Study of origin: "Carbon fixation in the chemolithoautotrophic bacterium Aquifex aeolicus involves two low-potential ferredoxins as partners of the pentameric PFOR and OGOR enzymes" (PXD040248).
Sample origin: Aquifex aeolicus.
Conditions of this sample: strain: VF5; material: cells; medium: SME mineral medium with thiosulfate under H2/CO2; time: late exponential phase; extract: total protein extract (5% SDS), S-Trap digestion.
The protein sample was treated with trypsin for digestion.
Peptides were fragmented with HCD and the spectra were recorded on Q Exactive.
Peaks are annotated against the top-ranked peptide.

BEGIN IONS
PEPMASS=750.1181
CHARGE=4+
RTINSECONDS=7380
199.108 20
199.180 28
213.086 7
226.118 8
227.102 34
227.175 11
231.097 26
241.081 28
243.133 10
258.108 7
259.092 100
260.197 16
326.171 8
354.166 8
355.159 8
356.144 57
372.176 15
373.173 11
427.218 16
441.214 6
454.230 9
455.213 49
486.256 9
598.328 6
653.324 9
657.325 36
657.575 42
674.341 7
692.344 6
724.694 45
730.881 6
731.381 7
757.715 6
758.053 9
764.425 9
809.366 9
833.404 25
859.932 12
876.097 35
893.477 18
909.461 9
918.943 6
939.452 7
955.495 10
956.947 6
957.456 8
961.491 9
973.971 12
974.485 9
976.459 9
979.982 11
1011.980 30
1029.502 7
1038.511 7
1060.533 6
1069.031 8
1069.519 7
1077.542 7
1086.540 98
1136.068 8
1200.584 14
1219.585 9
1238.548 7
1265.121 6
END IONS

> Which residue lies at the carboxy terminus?
Lysine, symbol K.

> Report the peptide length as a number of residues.
It has 25 residues.

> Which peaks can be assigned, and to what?
260.197: y2 | 833.404: y7 | 961.491: y8 | 1219.585: y10 | 674.341: y11++ | 730.881: y12++ | 859.932: y14++ | 909.461: y15++ | 973.971: y16++ | 692.344: y17+++ | 1086.540: y18++ | 724.694: y18+++ | 1136.068: y19++ | 757.715: y19+++ | 1200.584: y20++ | 1265.121: y21++ | 876.097: y22+++ | 657.325: y22++++ | 259.092: b2 | 372.176: b3 | 1029.502: y17-NH3++ | 1077.542: y18-H2O++ | 241.081: b2-H2O | 354.166: b3-H2O | 231.097: a2 | 199.108: internal-PE-CO | 226.118: internal-PQ | 227.102: internal-PE | 243.133: internal-EI | 258.108: internal-QE | 326.171: internal-EVP | 355.159: internal-PQE | 356.144: internal-PEE | 454.230: internal-EVPQ | 455.213: internal-PEEV | 657.575: y22++++ iso1 | 731.381: y12++ iso1 | 758.053: y19+++ iso1

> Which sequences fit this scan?
EEIPEEVPQEVEEIKEEKPEMSEIK - 99%